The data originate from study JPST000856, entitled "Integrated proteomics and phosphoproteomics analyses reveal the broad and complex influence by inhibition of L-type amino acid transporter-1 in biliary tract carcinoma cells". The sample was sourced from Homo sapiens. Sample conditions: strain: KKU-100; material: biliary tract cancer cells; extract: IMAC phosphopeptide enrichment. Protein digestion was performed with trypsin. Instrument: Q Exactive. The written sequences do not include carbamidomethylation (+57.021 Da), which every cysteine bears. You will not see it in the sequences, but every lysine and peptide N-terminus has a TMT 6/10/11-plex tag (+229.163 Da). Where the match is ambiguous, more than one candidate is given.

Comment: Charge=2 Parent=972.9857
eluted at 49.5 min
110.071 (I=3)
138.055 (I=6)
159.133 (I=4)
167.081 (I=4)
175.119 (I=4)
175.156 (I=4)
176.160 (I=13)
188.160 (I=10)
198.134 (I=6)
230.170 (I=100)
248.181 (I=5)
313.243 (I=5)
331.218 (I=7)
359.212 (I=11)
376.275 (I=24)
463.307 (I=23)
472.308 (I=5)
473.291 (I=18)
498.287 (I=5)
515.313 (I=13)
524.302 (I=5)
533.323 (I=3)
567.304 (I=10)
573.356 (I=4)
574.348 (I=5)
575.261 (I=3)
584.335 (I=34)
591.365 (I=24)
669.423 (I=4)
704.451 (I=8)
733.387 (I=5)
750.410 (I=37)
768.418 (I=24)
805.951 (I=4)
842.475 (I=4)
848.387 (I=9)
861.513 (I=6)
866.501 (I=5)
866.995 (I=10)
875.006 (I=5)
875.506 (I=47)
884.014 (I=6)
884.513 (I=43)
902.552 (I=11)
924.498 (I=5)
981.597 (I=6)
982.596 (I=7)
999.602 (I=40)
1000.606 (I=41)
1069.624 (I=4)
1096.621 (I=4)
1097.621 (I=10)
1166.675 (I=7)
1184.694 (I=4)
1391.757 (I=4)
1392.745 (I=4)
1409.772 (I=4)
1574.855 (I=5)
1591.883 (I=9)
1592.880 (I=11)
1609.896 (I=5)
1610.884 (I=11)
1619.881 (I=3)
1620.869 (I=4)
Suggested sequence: ERS(ph)PS(ph)PPTIQSK
Conf.: 98%
Other possibilities: none
Calculated monoisotopic mass: 1943.9525 Da
Error: +2.3 ppm
Matched intensity: 46%
Bond coverage: 8 of 11
Source protein: Genetic suppressor element 1 (GSE1, Q14687)
Organism: Homo sapiens
Explained peaks: 230.17 (cleaved tag) | 331.22 (a1) | 359.21 (b1) | 376.28 (y1) | 463.31 (y2) | 498.29 (b2-NH3) | 515.31 (b2) | 573.36 (y3-H2O) | 584.34 (b3-H3PO4) | 591.37 (y3) | 704.45 (y4) | 848.39 (b5-H3PO4) | 902.55 (y6) | 981.60 (y7-H2O) | 999.60 (y7) | 1000.61 (y7 isotope)